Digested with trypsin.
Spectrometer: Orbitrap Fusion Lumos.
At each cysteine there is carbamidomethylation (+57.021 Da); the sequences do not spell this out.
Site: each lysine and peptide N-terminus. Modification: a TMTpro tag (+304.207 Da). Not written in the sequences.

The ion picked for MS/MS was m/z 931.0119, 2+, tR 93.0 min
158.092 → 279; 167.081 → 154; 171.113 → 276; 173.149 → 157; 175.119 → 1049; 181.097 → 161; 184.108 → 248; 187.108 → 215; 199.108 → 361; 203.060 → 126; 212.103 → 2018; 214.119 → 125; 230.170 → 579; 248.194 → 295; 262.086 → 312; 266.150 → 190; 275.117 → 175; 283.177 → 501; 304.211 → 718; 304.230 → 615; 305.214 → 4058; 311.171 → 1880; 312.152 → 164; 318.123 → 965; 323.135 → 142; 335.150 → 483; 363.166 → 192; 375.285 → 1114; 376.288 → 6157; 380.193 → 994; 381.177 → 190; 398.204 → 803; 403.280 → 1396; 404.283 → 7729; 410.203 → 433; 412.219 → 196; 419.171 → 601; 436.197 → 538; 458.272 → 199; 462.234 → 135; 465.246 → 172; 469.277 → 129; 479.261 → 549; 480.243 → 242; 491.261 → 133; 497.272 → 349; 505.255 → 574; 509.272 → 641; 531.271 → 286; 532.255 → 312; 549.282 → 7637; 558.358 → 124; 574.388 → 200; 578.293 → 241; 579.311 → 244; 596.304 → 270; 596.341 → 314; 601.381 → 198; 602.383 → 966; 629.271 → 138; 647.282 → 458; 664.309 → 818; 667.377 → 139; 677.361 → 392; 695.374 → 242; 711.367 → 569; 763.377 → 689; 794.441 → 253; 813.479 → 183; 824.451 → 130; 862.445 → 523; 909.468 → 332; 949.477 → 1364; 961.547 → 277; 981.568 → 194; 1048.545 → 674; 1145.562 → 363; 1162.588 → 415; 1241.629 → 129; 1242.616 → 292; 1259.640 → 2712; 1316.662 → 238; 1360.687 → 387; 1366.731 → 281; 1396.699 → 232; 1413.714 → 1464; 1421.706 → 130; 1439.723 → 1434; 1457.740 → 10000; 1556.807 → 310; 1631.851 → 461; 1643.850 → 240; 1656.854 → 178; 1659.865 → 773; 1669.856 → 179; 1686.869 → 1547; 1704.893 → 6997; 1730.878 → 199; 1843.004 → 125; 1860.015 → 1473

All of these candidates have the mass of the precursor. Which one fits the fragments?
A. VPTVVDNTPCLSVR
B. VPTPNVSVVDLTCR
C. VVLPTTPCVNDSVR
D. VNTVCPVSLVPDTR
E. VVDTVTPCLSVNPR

B, sequence VPTPNVSVVDLTCR. Series b and y, matched ions: 6 for A, 16 for B, 3 for C, 3 for D and 3 for E.

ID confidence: 99%
Peak labels: y(13) = 1457.740; b(1) = 404.283; y(4) = 549.282; a(1) = 376.288; cleaved tag = 305.214; y(11) = 1259.640; int. PN = 212.103; int. PNV = 311.171; y(13)-H2O = 1439.723; y(8) = 949.477; y(1) = 175.119; b(3) = 602.383; y(2)-NH3 = 318.123; y(5) = 664.309; int. PNVS = 398.204; y(6) = 763.377; y(9) = 1048.545; int. PTPNV = 509.272; y(3)-NH3 = 419.171; y(3) = 436.197; y(7) = 862.445; y(2) = 335.150; y(5)-NH3 = 647.282; int. PTPN = 410.203; y(10) = 1162.588; y(12) = 1360.687; y(10)-NH3 = 1145.562; int. PT = 199.108; int. PNVSV = 497.272; int. PNVSVV = 596.341; y(4)-NH3 = 532.255; int. TC = 262.086; y(11)-NH3 = 1242.616; y(4)-H2O = 531.271; y(1)-NH3 = 158.092; int. PT-CO = 171.113; int. PTPNVS = 596.304; int. PN-CO = 184.108; int. VS = 187.108; a(3) = 574.388; int. TPNV = 412.219; b(7)-H2O = 981.568; b(5) = 813.479; int. PT-H2O = 181.097; y(11)-H2O = 1241.629; int. NV = 214.119